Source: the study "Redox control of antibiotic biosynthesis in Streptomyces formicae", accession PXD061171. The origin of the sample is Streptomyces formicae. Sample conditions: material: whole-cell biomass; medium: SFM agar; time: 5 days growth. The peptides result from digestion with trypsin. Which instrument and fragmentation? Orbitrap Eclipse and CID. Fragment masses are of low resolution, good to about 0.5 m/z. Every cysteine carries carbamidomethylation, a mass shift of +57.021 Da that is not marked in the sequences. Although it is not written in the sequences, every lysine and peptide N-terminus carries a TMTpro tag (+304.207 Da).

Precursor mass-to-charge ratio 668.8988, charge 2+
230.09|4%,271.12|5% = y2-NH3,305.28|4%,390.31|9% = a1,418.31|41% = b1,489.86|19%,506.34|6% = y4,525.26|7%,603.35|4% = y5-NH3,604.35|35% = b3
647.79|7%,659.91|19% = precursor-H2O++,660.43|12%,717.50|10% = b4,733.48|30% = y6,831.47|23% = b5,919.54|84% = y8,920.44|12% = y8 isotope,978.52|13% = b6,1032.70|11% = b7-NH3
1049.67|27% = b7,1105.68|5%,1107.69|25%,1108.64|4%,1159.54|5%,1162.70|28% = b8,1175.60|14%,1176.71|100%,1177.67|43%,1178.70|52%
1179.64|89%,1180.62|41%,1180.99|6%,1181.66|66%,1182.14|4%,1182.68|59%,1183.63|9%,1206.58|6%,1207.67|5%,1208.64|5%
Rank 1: IGELNFAIR (0.99)
Mods: only the fixed ones
Chemical formula: C55[13C]7H102N14[15N]2O16
Calculated monoisotopic mass: 1335.7835 Da
Error: -0.4 ppm
Matched intensity: 38%
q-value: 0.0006
Protein: Tellurium resistance protein (KY5_6287, A0A291QIN6)
Position in protein: 39-47
Precursor neutral mass: 1335.783 Da